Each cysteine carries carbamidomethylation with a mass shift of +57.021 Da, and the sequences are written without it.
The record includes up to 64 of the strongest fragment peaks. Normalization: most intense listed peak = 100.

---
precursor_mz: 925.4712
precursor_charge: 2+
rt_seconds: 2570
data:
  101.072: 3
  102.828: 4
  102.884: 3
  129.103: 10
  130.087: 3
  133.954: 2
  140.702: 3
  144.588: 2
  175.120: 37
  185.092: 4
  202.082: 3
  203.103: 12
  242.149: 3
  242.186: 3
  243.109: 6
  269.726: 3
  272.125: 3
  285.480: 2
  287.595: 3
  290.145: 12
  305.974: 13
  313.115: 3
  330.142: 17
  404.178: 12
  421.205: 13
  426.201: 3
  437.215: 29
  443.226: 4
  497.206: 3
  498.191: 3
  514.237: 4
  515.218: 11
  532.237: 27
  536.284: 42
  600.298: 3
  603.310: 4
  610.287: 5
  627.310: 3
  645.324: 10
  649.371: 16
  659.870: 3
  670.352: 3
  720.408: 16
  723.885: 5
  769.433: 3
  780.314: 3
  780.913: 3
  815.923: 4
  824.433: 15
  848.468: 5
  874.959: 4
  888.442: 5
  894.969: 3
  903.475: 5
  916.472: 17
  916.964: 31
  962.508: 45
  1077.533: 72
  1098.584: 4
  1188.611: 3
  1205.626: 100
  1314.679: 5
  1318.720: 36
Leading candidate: TTSNQIKDNQAIVFDR, probability 99%
Molecular formula: C78H128N24O28; Theoretical neutral mass: 1848.9330 Da; Explained intensity: 85%; Backbone bonds with an ion: 14 of 15; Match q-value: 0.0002; Protein's organism: Clostridioides difficile; Order not fixed by the main ion series: S3-N4
Fragment annotation: y10 = 1205.626; y9 = 1077.533; y8 = 962.508; y4 = 536.284; y1 = 175.120; y11 = 1318.720; precursor-17^2+ = 916.964; y3 = 437.215; b5 = 532.237; int SNQ = 330.142; precursor-18^2+ = 916.472; y5 = 649.371; y6 = 720.408; y14^2+ = 824.433; b2 = 203.103; y2 = 290.145; b4 = 404.178; b5-17 = 515.218; b6 = 645.324; int NQ = 243.109; y7 = 848.468; y12^2+ = 723.885; b8 = 888.442; b12 = 1314.679; y15^2+ = 874.959; b2-18 = 185.092; int SNQI = 443.226; y10^2+ = 603.310; y14-17^2+ = 815.923; y11^2+ = 659.870; imm Q = 101.072; b3-18 = 272.125; y10-17 = 1188.611; int SN = 202.082; b14^2+ = 780.913; int IK = 242.186; b6-18 = 627.310; int QI = 242.149

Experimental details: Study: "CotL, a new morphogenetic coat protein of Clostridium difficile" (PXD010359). Species sampled: Clostridioides difficile 630. Sample details: strain: 630; material: spores; extract: total spore proteins, urea 8 M. Protease used: trypsin. MS2 spectra: HCD, acquired on Q Exactive HF.